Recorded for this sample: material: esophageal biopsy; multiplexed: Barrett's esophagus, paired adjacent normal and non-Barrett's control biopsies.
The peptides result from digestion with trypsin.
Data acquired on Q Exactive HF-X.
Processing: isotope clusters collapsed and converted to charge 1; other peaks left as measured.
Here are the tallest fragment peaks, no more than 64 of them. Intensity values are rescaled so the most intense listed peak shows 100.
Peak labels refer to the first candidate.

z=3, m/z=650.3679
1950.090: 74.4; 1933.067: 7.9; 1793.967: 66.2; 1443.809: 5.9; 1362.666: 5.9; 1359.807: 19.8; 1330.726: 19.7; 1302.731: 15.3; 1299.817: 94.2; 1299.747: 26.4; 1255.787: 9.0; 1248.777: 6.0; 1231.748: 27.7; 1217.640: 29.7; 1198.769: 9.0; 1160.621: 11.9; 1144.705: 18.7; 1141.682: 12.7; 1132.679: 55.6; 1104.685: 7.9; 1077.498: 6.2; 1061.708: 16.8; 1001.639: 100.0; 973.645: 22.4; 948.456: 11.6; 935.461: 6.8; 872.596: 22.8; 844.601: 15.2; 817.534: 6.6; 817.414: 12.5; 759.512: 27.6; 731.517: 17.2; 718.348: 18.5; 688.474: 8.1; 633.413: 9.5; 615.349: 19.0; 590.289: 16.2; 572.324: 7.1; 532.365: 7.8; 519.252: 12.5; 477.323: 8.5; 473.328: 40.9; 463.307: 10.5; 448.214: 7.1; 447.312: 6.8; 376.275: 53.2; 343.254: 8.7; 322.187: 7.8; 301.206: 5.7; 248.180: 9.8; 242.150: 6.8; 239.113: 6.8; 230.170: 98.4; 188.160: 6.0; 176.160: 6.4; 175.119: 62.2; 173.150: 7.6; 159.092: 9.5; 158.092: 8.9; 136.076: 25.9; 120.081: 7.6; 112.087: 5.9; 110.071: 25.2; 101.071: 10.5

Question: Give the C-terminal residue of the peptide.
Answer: Arginine, i.e. R.

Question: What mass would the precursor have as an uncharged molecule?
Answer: 1948.082 Da = 3 × (m/z − 1.00728).

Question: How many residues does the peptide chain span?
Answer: A total of 14 residues.

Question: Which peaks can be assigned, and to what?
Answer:
* 101.071 = Imm-Q
* 112.087 = Imm-R-NH3
* 158.092 = y1-NH3+
* 175.119 = y1+
* 230.170 = whole tag
* 448.214 = y4+
* 519.252 = y5+
* 590.289 = y6+
* 688.474 = b2+
* 718.348 = y7+
* 731.517 = a3+
* 759.512 = b3+
* 817.414 = y8+
* 844.601 = a4+
* 872.596 = b4+
* 948.456 = y9+
* 973.645 = a5+
* 1001.639 = b5+
* 1077.498 = y10+
* 1104.685 = a6+
* 1132.679 = b6+
* 1231.748 = b7+
* 1359.807 = b8+
* 1362.666 = y13+

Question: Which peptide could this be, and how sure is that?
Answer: [TMT6plex]-K[TMT6plex]TALEMVQAAGTDR
P(correct): 0.99
Other contenders: none close

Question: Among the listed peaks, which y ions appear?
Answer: y1, y4, y5, y6, y7, y8, y9, y10 and y13.

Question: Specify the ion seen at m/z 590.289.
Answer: The ion y6+ gives the peak at m/z 590.289; it corresponds to the last 6 residues (AAGTDR), charge 1+.